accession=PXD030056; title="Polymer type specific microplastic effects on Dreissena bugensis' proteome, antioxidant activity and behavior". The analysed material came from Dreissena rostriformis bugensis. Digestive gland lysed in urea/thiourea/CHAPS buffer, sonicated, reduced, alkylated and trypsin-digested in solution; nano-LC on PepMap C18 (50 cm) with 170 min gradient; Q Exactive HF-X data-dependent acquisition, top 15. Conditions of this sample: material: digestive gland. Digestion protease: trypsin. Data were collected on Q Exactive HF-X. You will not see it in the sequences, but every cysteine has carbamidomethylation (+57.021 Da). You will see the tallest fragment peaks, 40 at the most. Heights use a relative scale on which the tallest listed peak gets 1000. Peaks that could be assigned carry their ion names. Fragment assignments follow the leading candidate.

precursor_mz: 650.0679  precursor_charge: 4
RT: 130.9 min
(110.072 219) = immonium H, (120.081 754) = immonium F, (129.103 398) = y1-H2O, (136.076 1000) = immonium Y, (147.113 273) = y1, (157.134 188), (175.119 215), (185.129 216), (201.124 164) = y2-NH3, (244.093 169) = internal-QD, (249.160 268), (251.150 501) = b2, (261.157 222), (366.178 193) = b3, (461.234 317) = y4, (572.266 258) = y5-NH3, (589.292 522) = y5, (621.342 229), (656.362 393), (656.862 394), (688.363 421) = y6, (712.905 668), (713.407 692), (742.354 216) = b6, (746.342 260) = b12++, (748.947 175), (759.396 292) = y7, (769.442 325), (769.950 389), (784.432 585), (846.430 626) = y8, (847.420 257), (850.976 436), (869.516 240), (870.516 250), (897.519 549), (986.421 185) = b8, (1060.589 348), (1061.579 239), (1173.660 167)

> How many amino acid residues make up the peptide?
Number of residues: 22.

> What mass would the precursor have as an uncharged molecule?
2596.242 Da, where the mass equals 4 times (m/z − 1.00728).

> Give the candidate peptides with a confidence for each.
LHDYNVDEKVYDFLSAVQDQAK (prob. 0.99)

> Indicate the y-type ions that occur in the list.
y1, y4, y5, y6, y7 and y8.

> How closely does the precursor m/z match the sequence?
Error -0.8 ppm vs. calculated m/z 650.0684.

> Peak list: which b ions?
b2, b3, b6, b8 and b12.

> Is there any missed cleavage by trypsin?
missed=1; after K9.